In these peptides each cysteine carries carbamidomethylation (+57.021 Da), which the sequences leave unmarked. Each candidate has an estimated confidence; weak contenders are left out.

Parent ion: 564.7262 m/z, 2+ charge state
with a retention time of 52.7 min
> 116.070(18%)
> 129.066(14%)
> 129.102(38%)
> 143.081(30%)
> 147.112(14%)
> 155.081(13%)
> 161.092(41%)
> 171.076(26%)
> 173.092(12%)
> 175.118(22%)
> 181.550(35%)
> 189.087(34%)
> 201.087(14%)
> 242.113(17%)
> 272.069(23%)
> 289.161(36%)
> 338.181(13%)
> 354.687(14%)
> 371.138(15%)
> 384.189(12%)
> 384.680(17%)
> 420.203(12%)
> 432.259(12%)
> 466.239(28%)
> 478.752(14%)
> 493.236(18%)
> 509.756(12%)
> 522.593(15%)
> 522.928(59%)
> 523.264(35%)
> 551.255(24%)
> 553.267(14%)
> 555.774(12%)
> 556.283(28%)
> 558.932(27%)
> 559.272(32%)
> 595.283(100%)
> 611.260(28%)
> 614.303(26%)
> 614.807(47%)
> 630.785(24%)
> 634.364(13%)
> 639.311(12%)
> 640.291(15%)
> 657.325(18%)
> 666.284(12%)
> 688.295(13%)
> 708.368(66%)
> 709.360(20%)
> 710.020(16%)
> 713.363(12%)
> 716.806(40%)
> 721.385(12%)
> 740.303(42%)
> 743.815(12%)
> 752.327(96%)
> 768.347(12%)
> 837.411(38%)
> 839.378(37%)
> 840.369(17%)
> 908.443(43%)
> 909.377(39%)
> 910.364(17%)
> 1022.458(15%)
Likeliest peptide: ECVECFER
Confidence: fairly confident, 90%
Mods: only the fixed ones | Molecular formula: C45H69N13O17S2 | Precursor mass error: +0.2 ppm | Intensity explained: 10% | Cleavages seen: 4 of 7 | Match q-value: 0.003 | From protein: Tetratricopeptide repeat protein 27 (Ttc27, Q8CD92) | Position in protein: 549-556 | Neutral mass: 1127.438 Da | Stretches of unproven order: E1-C2, C5-E7
What each peak is:
mz,ion
175.118,y1
611.260,y4
740.303,y5
839.378,y6
272.069,b2-H2O
371.138,b3-H2O
Likely also present: QAKEEAQAEIEQYR [z=3] - y2 338.181, y3 466.239, y4 595.283, b6 657.325, y5 708.368, y6 837.411, y7 908.443

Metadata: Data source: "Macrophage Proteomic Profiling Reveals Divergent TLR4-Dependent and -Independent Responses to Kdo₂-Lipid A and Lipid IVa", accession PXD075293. The material is from Mus musculus. Cleavage enzyme: trypsin. The spectra come from LTQ Orbitrap Elite, and fragmentation was by HCD.